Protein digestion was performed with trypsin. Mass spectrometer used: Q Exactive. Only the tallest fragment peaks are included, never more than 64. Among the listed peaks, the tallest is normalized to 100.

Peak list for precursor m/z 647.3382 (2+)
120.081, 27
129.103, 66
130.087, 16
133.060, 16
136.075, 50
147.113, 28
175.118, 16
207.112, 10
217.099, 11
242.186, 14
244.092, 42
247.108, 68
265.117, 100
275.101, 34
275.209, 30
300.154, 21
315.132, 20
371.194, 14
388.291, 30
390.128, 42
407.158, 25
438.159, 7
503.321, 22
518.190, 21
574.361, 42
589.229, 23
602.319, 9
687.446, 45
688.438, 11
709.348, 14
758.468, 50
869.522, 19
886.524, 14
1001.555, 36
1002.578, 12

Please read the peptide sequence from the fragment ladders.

Precursor m/z = 647.3382, charge = 2+, neutral mass = 1292.662 Da.

y series, C-terminal residue first, counted from water plus a proton (19.018):
y1 147.113: +128.095 = K
y2 275.209: +128.096 = K
y3 388.291: +113.082 = L/I
y4 503.321: +115.030 = D
y5 574.361: +71.040 = A
y6 687.446: +113.085 = L/I
y7 758.468: +71.022 = A
y8 886.524: +128.056 = Q
y9 1001.555: +115.031 = D
Step from the final y ion to the whole peptide (MH+): 292.11 = a mass that would fit E + Y

Reading, N- to C-terminus: <gap 292.11>DQALADLKK (unresolved stretches are given as masses). Leu and Ile weigh the same, so both are written L.

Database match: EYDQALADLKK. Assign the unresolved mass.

The gap of 292.11 is EY, calculated 292.106.
Peptide mass: 1292.661 Da (calculated).

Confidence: 99%
Matched peaks: 129.103 y1-H2O+; 130.087 y1-NH3+; 136.075 immonium Y; 147.113 y1+; 242.186 internal-LK; 244.092 internal-DQ; 265.117 a2+; 275.101 b2-H2O+; 275.209 y2+; 300.154 internal-LAD; 315.132 internal-DQA; 371.194 internal-ALAD; 388.291 y3+; 390.128 b3-H2O+; 407.158 internal-YDQ; 503.321 y4+; 518.190 b4-H2O+; 574.361 y5+; 589.229 b5-H2O+; 687.446 y6+; 758.468 y7+; 869.522 y8-NH3+; 886.524 y8+; 1001.555 y9+